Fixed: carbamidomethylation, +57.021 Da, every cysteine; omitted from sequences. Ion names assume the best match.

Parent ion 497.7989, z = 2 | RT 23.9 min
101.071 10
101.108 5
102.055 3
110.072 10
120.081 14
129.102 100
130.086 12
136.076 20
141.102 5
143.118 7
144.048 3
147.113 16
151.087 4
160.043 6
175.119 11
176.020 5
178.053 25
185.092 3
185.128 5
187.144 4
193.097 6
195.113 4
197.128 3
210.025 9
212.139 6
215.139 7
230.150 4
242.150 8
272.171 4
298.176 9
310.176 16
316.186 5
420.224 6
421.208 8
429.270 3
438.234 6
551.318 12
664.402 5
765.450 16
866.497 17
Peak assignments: {"147.113": "y1 +K", "310.176": "y2 +Y", "438.234": "y3 +Q", "551.318": "y4 +L", "664.402": "y5 +I", "765.450": "y6 +T", "866.497": "y7 +T", "230.150": "b2 +KT", "129.102": "y1-H2O", "130.086": "y1-NH3", "420.224": "y3-H2O", "421.208": "y3-NH3", "212.139": "b2-H2O", "101.108": "a1", "298.176": "int TTI-H2O", "316.186": "int TTI", "429.270": "int TTIL", "101.071": "imm(Q)", "136.076": "imm(Y)"}
Assignment: KTTILQYK
P(correct): 99%
Modified residues: none
Theoretical neutral mass: 993.5859 Da
Precursor mass error: -2.6 ppm
Backbone bonds with an ion: 7 of 7
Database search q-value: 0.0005
Precursor neutral mass: 993.583 Da
Residues the ladder does not order: none

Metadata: Species: Macrostomum lignano. Sample details: strain: DV1; material: adhesive footprints. For digestion, trypsin was used. MS instrument: Q Exactive | fragmentation: HCD.